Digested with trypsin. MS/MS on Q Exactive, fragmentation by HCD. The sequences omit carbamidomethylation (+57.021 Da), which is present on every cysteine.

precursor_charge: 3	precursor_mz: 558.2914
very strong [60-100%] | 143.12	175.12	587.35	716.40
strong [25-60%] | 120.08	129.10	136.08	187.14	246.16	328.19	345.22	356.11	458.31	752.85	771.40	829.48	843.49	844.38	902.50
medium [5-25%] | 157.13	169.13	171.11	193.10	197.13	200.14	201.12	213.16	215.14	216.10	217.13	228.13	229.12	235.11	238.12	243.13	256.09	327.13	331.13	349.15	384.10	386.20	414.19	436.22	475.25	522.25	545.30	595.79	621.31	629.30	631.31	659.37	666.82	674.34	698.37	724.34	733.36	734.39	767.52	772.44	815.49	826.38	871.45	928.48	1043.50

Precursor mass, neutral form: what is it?
Computed: 1671.852 Da. Method: (m/z − 1.00728) × 3.

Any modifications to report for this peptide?
No, none to report.

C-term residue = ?
Arginine (R).

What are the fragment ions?
175.12 → y1+ +R
246.16 → y2+ +A
345.22 → y3+ +V
458.31 → y4+ +L
587.35 → y5+ +E
716.40 → y6+ +E
829.48 → y7+ +I
201.12 → b2+ +LS
629.30 → b5+ +HYQ
826.38 → b7-H2O+
414.19 → b7-NH3++
136.08 → immonium Y

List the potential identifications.
1. LSHYQSQIEELVAR: 99%

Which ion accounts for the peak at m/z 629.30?
The peak at m/z 629.30 belongs to b5+, i.e. the first 5 residues (LSHYQ), charge 1+.

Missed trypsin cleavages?
No.

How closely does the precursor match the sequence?
Calculated m/z: 558.2933; error: -3.4 ppm.